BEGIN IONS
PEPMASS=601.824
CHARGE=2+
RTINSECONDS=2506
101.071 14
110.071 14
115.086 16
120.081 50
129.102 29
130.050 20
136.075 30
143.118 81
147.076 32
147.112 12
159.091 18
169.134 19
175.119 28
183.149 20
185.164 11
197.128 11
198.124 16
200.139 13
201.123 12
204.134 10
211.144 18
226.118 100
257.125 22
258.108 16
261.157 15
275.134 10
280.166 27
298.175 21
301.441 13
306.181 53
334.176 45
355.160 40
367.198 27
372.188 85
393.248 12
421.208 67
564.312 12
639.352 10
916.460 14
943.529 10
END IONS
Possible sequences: {"(+57.02)-IYSPLSLPQQ": "70%"}
Peak assignments: 226.12 internal PQ, 372.19 y3, 143.12 a1, 421.21 b3, 306.18 a2, 334.18 b2, 355.16 y3-17, 147.08 y1, 136.08 Imm-Y, 280.17 internal SPL-18, 257.13 y2-18, 298.18 internal SPL, 183.15 internal PL-28, 130.05 y1-17, 211.14 internal PL, 198.12 internal PQ-28, 258.11 y2-17, 101.07 Imm-Q, 201.12 internal LS, 275.13 y2

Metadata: Source species: Equus caballus. Conditions of this sample: material: embryo (conceptus). Digestion protease: trypsin. Acquisition details: instrument Q Exactive HF, fragmentation HCD.